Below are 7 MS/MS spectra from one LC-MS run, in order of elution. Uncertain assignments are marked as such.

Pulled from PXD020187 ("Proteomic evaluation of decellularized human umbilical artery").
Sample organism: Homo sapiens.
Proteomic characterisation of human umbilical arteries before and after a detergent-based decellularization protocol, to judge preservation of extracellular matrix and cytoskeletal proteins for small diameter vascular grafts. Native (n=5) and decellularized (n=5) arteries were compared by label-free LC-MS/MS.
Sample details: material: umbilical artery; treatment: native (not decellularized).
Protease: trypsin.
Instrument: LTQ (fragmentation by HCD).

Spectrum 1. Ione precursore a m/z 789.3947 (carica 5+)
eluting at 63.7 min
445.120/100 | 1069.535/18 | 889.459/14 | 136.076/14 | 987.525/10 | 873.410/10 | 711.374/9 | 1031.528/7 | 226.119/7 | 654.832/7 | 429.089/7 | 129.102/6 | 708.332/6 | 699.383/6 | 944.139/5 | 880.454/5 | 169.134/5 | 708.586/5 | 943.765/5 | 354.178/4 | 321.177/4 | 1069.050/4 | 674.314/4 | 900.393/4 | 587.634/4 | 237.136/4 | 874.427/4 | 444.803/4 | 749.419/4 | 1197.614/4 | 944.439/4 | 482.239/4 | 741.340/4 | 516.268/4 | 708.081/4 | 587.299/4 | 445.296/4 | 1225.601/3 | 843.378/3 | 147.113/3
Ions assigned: 1069.535 -> y10 | 889.459 -> b15^2 | 136.076 -> imm Y | 987.525 -> b17^2 | 873.410 -> y8 | 711.374 -> b11^2 | 654.832 -> b10^2 | 129.102 -> y1-H2O | 354.178 -> internal QQP | 1069.050 -> b18^2 | 674.314 -> y6 | 237.136 -> b2-NH3 | 482.239 -> internal QQQP | 147.113 -> y1
First choice: RPLEQQQPH(cam)HIPTSAPVYQQPQQQPVAQSYGGYK (confidence 20%) or RPLEQQQPHH(cam)IPTSAPVYQQPQQQPVAQSYGGYK (confidence 20%)

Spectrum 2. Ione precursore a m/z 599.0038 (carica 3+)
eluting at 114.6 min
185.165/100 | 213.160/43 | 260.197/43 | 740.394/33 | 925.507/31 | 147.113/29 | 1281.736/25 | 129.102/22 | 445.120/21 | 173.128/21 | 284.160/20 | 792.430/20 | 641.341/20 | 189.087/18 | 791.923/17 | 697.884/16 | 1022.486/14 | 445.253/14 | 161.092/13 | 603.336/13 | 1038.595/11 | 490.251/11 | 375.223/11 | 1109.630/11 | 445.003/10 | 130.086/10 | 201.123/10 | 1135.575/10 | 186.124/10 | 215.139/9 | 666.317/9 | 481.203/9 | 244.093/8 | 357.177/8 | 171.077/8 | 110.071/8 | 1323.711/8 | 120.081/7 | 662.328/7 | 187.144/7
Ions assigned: 185.165 -> a2 | 213.160 -> b2 | 260.197 -> y2 | 740.394 -> y6 | 925.507 -> y7 | 147.113 -> y1 | 129.102 -> y1-H2O | 173.128 -> internal SL-CO | 792.430 -> y14^2+i | 641.341 -> y11^2 | 189.087 -> internal TS | 791.923 -> y14^2 | 697.884 -> y12^2 | 161.092 -> internal TS-CO | 603.336 -> y5 | 1038.595 -> y8 | 490.251 -> y4 | 375.223 -> y3 | 1109.630 -> y9 | 130.086 -> y1-NH3 | 201.123 -> internal SL | 215.139 -> internal LT | 481.203 -> internal HLDD | 244.093 -> internal GDA | 357.177 -> internal LGDA | 171.077 -> internal TS-H2O | 110.071 -> imm H | 187.144 -> internal LT-CO
First choice: VLTSLGDAIK(cam)HLDDLK (confidence 75%)

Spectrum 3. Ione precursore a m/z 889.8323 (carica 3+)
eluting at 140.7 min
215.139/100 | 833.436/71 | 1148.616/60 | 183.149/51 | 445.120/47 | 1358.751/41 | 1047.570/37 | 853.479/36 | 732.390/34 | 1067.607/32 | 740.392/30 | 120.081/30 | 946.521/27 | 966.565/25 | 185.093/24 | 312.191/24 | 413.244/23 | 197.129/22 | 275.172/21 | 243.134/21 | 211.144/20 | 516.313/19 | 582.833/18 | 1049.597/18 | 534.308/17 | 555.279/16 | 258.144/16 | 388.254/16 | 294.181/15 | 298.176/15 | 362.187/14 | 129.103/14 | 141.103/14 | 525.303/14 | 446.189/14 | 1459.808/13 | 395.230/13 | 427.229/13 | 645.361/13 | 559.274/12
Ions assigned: 215.139 -> a2 | 833.436 -> y7 | 1148.616 -> y10 | 183.149 -> internal LP-CO | 1358.751 -> y12 | 1047.570 -> y9 | 732.390 -> y6 | 740.392 -> internal PSLEQK(cam) | 946.521 -> y8 | 185.093 -> internal PS | 312.191 -> a3 | 275.172 -> y2 | 243.134 -> b2 | 211.144 -> internal LP | 516.313 -> y4 | 555.279 -> internal PSLEQ | 258.144 -> y2-NH3 | 388.254 -> y3 | 298.176 -> internal LPS | 129.103 -> y1-H2O | 446.189 -> internal TSEQ | 1459.808 -> y13 | 645.361 -> y5
First choice: ELPSLEQK(cam)LLTPITTLTSEQIQK (confidence 60%) or ELPSLE(cam)QKLLTPITTLTSEQIQK (confidence 5%)

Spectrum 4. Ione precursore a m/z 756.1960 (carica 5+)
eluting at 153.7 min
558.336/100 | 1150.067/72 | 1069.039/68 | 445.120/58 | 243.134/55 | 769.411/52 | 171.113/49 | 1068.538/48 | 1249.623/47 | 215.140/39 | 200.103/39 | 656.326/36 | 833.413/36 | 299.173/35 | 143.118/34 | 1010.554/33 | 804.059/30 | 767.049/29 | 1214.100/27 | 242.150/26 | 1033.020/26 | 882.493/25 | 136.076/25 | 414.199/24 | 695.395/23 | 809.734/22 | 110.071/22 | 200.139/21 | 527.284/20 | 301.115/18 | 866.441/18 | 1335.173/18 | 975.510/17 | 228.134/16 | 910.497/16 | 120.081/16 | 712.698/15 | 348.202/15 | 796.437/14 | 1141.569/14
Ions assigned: 558.336 -> y4 | 1150.067 -> y18^2 | 1069.039 -> y17^2+i | 243.134 -> b2 | 769.411 -> b7 | 171.113 -> internal IG | 1068.538 -> y17^2 | 1249.623 -> y20^2 | 215.140 -> a2 | 200.103 -> internal AQ | 656.326 -> b6 | 833.413 -> y20^3 | 299.173 -> internal IGQ | 143.118 -> internal IG-CO | 1010.554 -> b9 | 767.049 -> y18^3 | 1214.100 -> y19^2 | 242.150 -> internal IQ | 1033.020 -> y16^2 | 882.493 -> b8 | 136.076 -> imm Y | 414.199 -> internal IGQD | 695.395 -> y5 | 809.734 -> y19^3 | 110.071 -> imm H | 200.139 -> internal QV-CO | 301.115 -> internal GQD | 866.441 -> y21^3 | 975.510 -> y15^2 | 228.134 -> internal QV | 120.081 -> imm F | 712.698 -> y17^3 | 348.202 -> y5^2 | 796.437 -> y6
First choice: LEIGQDLIQVAVAQYADTVRPEFYFNTHPTK(cam)R (confidence 70%)

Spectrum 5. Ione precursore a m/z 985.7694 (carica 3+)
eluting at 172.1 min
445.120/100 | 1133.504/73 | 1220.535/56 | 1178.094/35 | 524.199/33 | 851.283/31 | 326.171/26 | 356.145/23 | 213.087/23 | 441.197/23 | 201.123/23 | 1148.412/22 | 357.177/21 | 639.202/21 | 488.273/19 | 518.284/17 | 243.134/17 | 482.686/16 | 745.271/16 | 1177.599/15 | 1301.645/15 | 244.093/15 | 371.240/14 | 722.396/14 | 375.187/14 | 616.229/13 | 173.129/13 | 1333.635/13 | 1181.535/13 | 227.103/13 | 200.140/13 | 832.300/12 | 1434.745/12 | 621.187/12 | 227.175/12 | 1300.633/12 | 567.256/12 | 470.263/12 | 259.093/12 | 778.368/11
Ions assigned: 1133.504 -> y9 | 1220.535 -> y10 | 851.283 -> b7 | 326.171 -> internal PDI | 356.145 -> internal PEE | 441.197 -> internal DPDI | 1148.412 -> b10-H2O | 639.202 -> b5 | 518.284 -> y4 | 745.271 -> internal PEEMEE | 616.229 -> internal PEEME | 1333.635 -> y11 | 1181.535 -> b11-H3PO4 | 200.140 -> a2 | 621.187 -> b5-H2O | 567.256 -> y9^2 | 778.368 -> y6
First choice: QVS(ph)EDPDIDSLLETLSPEEMEELEK (confidence 85%)
Chemical formula: C121H196N27O54PS | Theoretical neutral mass: 2954.2879 Da | Explained intensity: 46% | Bond coverage: 7 of 24

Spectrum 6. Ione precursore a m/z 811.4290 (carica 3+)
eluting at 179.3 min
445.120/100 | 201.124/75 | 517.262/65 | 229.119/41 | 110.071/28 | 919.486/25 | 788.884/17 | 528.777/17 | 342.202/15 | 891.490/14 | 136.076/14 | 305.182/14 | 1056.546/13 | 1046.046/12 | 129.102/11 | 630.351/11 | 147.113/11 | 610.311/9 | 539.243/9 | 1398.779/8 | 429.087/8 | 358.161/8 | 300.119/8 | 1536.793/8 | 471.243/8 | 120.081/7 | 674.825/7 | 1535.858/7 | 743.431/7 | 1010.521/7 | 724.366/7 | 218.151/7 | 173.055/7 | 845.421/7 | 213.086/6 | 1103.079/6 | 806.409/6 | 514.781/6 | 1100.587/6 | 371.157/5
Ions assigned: nothing assigned
First choice: unknown

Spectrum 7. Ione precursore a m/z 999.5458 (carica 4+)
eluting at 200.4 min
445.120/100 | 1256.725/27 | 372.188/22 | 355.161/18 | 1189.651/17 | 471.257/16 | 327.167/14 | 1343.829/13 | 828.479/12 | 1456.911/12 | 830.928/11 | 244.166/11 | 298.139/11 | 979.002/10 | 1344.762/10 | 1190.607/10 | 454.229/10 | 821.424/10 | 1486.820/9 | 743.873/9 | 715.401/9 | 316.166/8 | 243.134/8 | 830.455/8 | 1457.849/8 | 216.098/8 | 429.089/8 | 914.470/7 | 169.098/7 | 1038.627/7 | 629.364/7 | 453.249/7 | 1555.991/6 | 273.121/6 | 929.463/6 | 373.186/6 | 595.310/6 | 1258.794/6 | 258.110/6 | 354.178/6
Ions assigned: 1256.725 -> y12 | 372.188 -> b4 | 355.161 -> b4-NH3 | 471.257 -> b5 | 828.479 -> y8 | 244.166 -> y2 | 298.139 -> internal PAE | 979.002 -> b18^2 | 454.229 -> b5-NH3 | 821.424 -> b15-H2O^2 | 715.401 -> y7 | 316.166 -> internal PAF | 216.098 -> b2 | 914.470 -> b17^2 | 453.249 -> b5-H2O | 273.121 -> b3 | 354.178 -> b4-H2O
First choice: QSGVVPFIFQAK(cam)NADPAELEQIVLSPAFILAAESLPK (confidence 30%)